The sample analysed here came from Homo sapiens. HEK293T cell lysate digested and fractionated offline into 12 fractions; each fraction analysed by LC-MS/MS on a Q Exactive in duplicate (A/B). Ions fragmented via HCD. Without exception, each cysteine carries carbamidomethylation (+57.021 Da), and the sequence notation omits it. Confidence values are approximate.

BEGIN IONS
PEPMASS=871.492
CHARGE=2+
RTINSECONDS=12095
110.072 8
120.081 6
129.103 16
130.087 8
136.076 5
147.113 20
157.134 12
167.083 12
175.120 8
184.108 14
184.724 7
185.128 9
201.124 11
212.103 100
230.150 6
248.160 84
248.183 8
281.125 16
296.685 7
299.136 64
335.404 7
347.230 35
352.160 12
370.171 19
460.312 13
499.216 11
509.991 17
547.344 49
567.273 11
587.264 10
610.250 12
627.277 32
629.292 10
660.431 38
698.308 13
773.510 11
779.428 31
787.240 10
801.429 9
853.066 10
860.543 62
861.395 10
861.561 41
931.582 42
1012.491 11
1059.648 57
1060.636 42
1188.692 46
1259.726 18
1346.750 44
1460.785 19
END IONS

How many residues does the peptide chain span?
It has 17 residues.

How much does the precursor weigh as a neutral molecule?
It is 1740.969 Da, since (m/z − 1.00728) × 2 gives that value.

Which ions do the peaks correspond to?
129.103,y1-H2O
130.087,y1-NH3
147.113,y1
157.134,a2
184.108,internal PN-CO
185.128,b2
201.124,internal SI
212.103,internal PN
230.150,y2-H2O
248.160,y2
281.125,internal PNS-H2O
299.136,internal PNS
347.230,y3
370.171,internal APNS
460.312,y4
499.216,internal PNSAE
547.344,y5
627.277,internal PNSAEQ
660.431,y6
773.510,y7
779.428,y15^2
860.543,y8
931.582,y9
1059.648,y10
1188.692,y11
1259.726,y12
1346.750,y13
1460.785,y14

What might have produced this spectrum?
LAPNSAEQASILSLVTK
Reliability: secure, 99%
Also possible: nothing close

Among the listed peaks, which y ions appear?
y1, y2, y3, y4, y5, y6, y7, y8, y9, y10, y11, y12, y13, y14 and y15.

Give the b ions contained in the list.
b2.

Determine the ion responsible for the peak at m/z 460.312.
That's y4 at m/z 460.312, in other words the last 4 residues (LVTK), charge 1+.

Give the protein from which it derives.
Interleukin enhancer-binding factor 2 (ILF2, Q12905), residues 64 to 80.